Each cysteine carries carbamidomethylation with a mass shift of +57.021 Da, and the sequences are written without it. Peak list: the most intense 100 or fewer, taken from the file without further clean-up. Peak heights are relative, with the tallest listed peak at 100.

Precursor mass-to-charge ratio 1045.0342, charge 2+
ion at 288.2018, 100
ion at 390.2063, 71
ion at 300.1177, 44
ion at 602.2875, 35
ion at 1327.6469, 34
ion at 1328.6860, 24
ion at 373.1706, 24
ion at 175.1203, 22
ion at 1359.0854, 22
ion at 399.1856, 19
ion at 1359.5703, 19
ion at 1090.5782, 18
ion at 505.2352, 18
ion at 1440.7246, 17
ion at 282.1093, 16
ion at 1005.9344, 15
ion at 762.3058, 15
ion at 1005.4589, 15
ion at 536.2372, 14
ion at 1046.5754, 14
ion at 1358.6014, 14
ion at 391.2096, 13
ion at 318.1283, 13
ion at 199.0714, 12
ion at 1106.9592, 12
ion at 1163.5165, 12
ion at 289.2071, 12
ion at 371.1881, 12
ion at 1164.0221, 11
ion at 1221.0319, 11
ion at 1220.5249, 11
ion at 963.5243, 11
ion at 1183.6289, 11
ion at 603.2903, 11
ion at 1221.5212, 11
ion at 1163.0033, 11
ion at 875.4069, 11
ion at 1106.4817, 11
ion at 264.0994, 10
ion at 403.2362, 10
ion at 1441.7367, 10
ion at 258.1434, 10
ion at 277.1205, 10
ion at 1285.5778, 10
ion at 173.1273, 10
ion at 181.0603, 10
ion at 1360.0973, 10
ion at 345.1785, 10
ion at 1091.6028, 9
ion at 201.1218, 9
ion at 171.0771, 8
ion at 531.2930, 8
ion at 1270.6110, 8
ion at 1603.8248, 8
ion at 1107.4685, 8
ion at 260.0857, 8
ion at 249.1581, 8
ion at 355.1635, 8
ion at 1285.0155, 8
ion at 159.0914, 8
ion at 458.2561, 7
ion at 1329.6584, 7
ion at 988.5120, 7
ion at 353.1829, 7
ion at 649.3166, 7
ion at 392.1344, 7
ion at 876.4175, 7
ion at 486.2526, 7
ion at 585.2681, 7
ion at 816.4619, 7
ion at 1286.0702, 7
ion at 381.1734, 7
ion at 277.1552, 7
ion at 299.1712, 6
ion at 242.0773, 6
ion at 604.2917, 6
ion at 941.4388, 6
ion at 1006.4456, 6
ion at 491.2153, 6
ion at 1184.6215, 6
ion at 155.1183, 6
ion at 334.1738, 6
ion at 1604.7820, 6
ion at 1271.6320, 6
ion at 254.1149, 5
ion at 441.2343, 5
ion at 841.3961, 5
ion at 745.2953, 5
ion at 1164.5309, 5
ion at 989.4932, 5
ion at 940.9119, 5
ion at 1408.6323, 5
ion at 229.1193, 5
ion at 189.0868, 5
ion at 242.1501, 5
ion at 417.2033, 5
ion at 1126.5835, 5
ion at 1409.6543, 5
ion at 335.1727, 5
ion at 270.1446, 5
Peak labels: y1 +R (175.1203) | y2 +L (288.2018) | y3 +N(+0.98) (403.2362) | y4 +Q (531.2930) | y7 +TAI (816.4619) | y8 +F (963.5243) | y9 +Y (1126.5835) | y10 +G (1183.6289) | y12 +GS (1327.6469) | y13 +L (1440.7246) | y14 +Y (1603.8248) | b2 +ID (229.1193) | b4 +SG (373.1706) | b5 +L (486.2526) | b6 +Y (649.3166) | b4-H2O (355.1635) | a2 (201.1218) | a4 (345.1785) | int. DSG-H2O (242.0773) | int. SGL (258.1434) | int. DSG (260.0857) | int. GLY (334.1738) | y2 iso1 (289.2071) | y13 iso1 (1441.7367)
Proposed sequence: IDSGLYLGSGYFTAIQN(+0.98)LR - firm
Mods: deamidation on N17
Chemical formula: C95H145N23O30
Calculated mass: 2088.0528 Da
Explained intensity: 30%
Bond coverage: 13 of 18
Protein match: Lactotransferrin (LTF, P02788)
Taxon: Homo sapiens
Measured neutral mass: 2088.054 Da
Stretches of unproven order: I1-D2, S3-G4, G8-S9, T13-I15

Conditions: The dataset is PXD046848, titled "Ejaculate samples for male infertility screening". organism=Homo sapiens. Conditions of this sample: material: seminal plasma; clinical group: healthy normozoospermic fertile. Cleaved with trypsin. The mass spectrometer was Q Exactive HF.